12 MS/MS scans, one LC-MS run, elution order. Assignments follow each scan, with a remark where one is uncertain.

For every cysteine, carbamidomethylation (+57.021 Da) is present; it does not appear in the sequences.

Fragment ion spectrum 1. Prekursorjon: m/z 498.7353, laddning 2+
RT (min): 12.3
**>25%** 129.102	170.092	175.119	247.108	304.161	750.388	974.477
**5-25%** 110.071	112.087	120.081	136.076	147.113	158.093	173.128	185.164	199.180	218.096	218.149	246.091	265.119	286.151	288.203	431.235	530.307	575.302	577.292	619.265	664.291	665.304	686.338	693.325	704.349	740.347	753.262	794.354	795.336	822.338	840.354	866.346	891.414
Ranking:
  LLEGEEER plus a sodium ion in place of a proton (+21.982 Da), site not determined [35%]
Annotated peaks: 175.119 -> y1, 304.161 -> y2, 199.180 -> a2, 794.354 -> a7, 619.265 -> y5, 822.338 -> b7, 112.087 -> R-NH3 immonium, 753.262 -> y6-NH3, 866.346 -> y7-NH3, 158.093 -> y1-NH3, 286.151 -> y2-H2O

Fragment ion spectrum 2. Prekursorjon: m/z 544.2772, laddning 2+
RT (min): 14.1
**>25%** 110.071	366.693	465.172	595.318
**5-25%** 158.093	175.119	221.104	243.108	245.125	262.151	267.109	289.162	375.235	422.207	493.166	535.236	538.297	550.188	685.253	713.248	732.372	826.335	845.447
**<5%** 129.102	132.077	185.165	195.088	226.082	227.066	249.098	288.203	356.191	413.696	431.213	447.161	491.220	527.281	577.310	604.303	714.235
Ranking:
  NQLQISN[Deamidated]NR [85%]
  NQLQISNN[Deamidated]R [10%]
Too few site-determining ions to place the modification firmly.
Annotated peaks for the leading candidate: 175.119 -> y1, 289.162 -> y2, 243.108 -> b2, 845.447 -> y7, 158.093 -> y1-NH3, 491.220 -> y4, 226.082 -> b2-NH3, 604.303 -> y5, 356.191 -> b3

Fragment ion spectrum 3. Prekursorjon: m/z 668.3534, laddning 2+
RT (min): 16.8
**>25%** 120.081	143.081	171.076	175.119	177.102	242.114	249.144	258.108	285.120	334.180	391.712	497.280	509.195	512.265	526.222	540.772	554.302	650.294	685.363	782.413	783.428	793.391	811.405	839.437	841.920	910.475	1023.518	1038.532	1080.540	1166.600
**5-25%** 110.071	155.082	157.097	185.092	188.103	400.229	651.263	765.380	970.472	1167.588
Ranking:
  AALGP[Oxidation]AGPP[Oxidation]GGP[Oxidation]GLR [75%]
Annotated peaks: 171.076 -> int GP[Oxidation], 782.413 -> y8, 839.437 -> y9, 1023.518 -> y11, 285.120 -> int GGP[Oxidation]G, 1080.540 -> y12, 242.114 -> int GP[Oxidation]A, 910.475 -> y10, 512.265 -> y11 2+, 175.119 -> y1, 685.363 -> y7, 391.712 -> y8 2+, 540.772 -> y12 2+, 143.081 -> b2, 185.092 -> int P[Oxidation]A, 155.082 -> int GP, 765.380 -> y8-NH3, 157.097 -> int P[Oxidation]A-CO

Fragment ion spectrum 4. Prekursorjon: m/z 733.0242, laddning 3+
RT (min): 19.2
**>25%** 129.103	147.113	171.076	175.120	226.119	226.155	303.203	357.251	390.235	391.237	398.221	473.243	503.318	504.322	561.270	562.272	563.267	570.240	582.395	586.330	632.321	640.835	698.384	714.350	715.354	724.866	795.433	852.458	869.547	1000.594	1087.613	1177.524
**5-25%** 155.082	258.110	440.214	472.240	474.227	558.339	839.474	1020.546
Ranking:
  GEGGPPGAAGPAGGSGPAGPP[Oxidation]GPQGVK [35%]
Annotated peaks: 795.433 -> y8, 852.458 -> y9, 698.384 -> y7, 715.354 -> y17-NH3 2+, 147.113 -> y1, 303.203 -> y3, 226.119 -> int PGA, 398.221 -> y8 2+, 1177.524 -> b16, 129.103 -> y1-H2O, 1020.546 -> y11

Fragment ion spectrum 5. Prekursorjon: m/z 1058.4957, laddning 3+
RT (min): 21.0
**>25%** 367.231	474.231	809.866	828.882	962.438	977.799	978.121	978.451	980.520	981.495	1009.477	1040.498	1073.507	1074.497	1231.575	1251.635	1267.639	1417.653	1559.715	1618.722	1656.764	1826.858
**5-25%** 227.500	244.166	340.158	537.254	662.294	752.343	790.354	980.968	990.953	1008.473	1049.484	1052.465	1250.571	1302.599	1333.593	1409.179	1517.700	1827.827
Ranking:
  GGAGPP[Oxidation]GP[Oxidation]EGGKGAAGPP[Oxidation]GPP[Oxidation]GSAGTP[Oxidation]GLQGMP[Oxidation]GER [30%]
Annotated peaks: 1073.507 -> y10, 828.882 -> y17 2+, 962.438 -> y20 2+, 474.231 -> y4, 1417.653 -> y31 2+, 1231.575 -> y12, 1559.715 -> y16, 1826.858 -> y19, 1656.764 -> y17, 1250.571 -> b16, 537.254 -> y10 2+, 990.953 -> y21 2+, 662.294 -> y6, 1517.700 -> b19, 1302.599 -> y13, 340.158 -> b5, 790.354 -> y7

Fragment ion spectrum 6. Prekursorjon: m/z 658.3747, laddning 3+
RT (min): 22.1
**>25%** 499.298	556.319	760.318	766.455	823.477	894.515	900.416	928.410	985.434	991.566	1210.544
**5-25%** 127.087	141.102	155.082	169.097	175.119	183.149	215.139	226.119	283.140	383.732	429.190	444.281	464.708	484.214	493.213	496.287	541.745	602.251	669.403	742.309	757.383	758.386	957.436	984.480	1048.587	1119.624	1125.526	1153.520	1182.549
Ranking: unidentified

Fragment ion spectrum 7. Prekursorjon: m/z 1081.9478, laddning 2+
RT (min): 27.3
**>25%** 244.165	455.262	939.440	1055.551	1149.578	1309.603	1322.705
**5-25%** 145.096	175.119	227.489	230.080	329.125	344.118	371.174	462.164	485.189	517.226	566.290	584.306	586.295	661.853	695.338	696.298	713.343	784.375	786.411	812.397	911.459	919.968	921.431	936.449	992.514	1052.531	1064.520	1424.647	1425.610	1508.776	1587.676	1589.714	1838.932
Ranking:
  MTNN[Deamidated]NYDCPLPEEEPNPK [85%]
  MTN[Deamidated]NNYDCPLPEEEPNPK [10%]
Too few site-determining ions to place the modification firmly.
Annotated peaks for the leading candidate: 939.440 -> y8, 1149.578 -> y10, 455.262 -> y4, 244.165 -> y2, 1309.603 -> y11, 1424.647 -> y12, 713.343 -> y6, 1587.676 -> y13, 1052.531 -> y9, 584.306 -> y5, 485.189 -> int PEEE, 566.290 -> y5-H2O, 344.118 -> int NN[Deamidated]N, 921.431 -> y8-H2O, 462.164 -> b4, 371.174 -> int CPL, 329.125 -> b3-H2O, 695.338 -> y6-H2O

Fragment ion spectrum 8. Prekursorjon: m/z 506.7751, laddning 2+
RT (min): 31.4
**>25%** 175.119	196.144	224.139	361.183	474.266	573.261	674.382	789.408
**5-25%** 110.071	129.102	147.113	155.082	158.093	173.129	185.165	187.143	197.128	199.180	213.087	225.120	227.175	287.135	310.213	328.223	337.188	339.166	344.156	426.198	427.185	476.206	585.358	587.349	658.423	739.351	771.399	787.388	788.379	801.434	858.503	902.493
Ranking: not identified

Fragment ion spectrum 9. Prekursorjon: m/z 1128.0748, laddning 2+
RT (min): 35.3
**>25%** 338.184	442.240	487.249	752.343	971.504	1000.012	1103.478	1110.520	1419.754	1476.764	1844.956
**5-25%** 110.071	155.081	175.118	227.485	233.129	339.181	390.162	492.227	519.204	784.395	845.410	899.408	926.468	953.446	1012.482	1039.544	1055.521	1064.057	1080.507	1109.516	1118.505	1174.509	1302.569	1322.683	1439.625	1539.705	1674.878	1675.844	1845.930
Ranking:
  GAQGPP[Oxidation]GPTGPP[Oxidation]GLIGEQGIP[Oxidation]GPR [65%]
Annotated peaks: 971.504 -> y20 2+, 442.240 -> y4, 1419.754 -> y14, 1000.012 -> y21 2+, 1844.956 -> y19, 1476.764 -> y15, 926.468 -> y9, 1674.878 -> y17, 175.118 -> y1, 1055.521 -> y22-NH3 2+, 1039.544 -> y10, 155.081 -> int GP

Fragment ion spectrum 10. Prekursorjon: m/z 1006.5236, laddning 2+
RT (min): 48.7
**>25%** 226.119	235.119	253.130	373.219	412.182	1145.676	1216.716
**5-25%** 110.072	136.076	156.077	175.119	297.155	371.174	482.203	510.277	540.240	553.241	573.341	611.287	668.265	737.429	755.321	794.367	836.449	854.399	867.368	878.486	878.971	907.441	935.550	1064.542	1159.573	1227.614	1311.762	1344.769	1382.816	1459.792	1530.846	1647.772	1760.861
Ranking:
  CLPQ[Ammonia-loss]ADQAPLVVQVHPTR [75%]
Annotated peaks: 1145.676 -> y10, 412.182 -> int DQAP, 235.119 -> int HP, 373.219 -> y3, 1216.716 -> y11, 867.368 -> b8, 482.203 -> b4, 510.277 -> y4, 1459.792 -> y13, 553.241 -> b5, 110.072 -> H immonium, 1344.769 -> y12, 668.265 -> b6, 175.119 -> y1, 297.155 -> int QAP, 1530.846 -> y14, 935.550 -> y8, 573.341 -> y10 2+, 371.174 -> b3

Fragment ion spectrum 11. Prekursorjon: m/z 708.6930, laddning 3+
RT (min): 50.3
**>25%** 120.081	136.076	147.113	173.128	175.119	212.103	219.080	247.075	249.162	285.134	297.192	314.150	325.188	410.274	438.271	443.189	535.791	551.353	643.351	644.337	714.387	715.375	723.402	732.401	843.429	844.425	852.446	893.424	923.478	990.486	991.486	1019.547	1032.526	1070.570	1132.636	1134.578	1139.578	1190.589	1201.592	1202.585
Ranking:
  PGGLLLGDEAPNFEANT[Dehydrated]TIGR [45%]
  PGGLLLGDEAPNFEANTT[Dehydrated]IGR [45%]
Too few site-determining ions to place the modification firmly.
Annotated peaks for the leading candidate: 212.103 -> b3, 120.081 -> F immonium, 438.271 -> b5, 714.387 -> y7, 325.188 -> b4, 923.478 -> b10, 551.353 -> b6, 643.351 -> y6, 723.402 -> b8, 843.429 -> y8, 297.192 -> a4, 852.446 -> b9, 175.119 -> y1, 1201.592 -> y11, 410.274 -> a5, 1134.578 -> b12

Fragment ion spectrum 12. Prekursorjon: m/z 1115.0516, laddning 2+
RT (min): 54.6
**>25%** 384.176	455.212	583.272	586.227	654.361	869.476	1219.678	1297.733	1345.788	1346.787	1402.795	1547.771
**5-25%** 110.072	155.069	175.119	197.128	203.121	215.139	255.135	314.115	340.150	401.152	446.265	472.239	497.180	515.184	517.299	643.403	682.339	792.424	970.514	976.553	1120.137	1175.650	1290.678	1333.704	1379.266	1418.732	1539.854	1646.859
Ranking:
  [Delta:H(2)C(2)]-IDEAQVEQDAQALFQAGELK [90%]
Annotated peaks: 583.272 -> b5, 455.212 -> b4, 384.176 -> b3, 1547.771 -> y14, 255.135 -> b2, 792.424 -> y7, 682.339 -> b6, 1175.650 -> y11, 976.553 -> y9, 1290.678 -> y12, 1646.859 -> y15, 517.299 -> y5, 1418.732 -> y13, 446.265 -> y4

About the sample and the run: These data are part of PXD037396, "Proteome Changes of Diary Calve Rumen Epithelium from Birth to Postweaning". The material is from Bos taurus. The sample: strain: Holstein; material: rumen epithelium. Protease: trypsin. The measurements used Q Exactive HF as the mass spectrometer and HCD for fragmentation.